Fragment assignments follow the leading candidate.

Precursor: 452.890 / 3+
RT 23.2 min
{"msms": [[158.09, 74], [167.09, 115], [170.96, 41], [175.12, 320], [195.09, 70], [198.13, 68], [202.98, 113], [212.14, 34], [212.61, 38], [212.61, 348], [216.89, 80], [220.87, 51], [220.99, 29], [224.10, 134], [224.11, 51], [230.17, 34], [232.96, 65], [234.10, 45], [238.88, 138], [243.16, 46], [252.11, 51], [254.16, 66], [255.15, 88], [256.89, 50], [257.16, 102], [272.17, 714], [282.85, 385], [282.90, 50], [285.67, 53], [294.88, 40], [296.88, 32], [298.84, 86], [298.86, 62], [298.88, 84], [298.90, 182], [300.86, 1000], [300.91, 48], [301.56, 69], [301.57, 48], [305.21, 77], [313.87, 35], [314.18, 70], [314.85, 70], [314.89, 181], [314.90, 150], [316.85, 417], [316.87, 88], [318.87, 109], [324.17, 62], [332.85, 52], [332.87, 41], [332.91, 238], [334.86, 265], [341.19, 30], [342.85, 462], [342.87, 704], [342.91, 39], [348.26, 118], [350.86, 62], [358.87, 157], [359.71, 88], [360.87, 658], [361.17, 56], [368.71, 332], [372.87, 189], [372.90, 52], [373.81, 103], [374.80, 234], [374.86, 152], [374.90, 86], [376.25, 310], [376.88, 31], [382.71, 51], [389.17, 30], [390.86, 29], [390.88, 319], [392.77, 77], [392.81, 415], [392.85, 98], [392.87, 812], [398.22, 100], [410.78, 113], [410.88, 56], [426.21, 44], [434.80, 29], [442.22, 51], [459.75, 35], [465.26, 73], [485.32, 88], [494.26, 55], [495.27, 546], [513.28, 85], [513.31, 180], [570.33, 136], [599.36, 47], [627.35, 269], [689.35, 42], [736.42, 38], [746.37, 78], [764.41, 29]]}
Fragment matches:
mz,ion
175.12,y1+ +R
272.17,y2+ +P
376.25,b1+ +[+304.2071]-A
513.31,b2+ +H
257.16,b2++
570.33,b3+ +G
285.67,b3++
627.35,b4+ +G
314.18,b4++
764.41,b5+ +H
382.71,b5++
459.75,b7++ +PG
158.09,y1-NH3+
254.16,y2-H2O+
255.15,y2-NH3+
341.19,y3-H3PO4+
398.22,y4-H3PO4+
495.27,y5-H3PO4+
689.35,y7-H3PO4+
746.37,y8-H3PO4+
442.22,y9-H3PO4++
494.26,b8-H3PO4++
348.26,a1+
485.32,a2+
599.36,a4+
736.42,a5+
252.11,HGG internal
389.17,HGGH internal
305.21,tag ion
Candidate: [+304.2071]-AHGGHPGS[+79.9663]PR
Confidence: 0.99
Close rivals: n/a
Intensity explained: 26%; Source protein: Proline-rich transmembrane protein 2 (Prrt2, E9PUL5); Residues: 237-246; Species: Mus musculus; Order not shown by the fragments: P6-G7

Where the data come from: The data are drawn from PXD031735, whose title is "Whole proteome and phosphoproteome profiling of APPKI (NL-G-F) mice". The sample derives from Mus musculus. Experimental condition: material: brain. Protease for the digest: trypsin. The mass spectrometer used was Q Exactive HF, with HCD as the fragmentation method.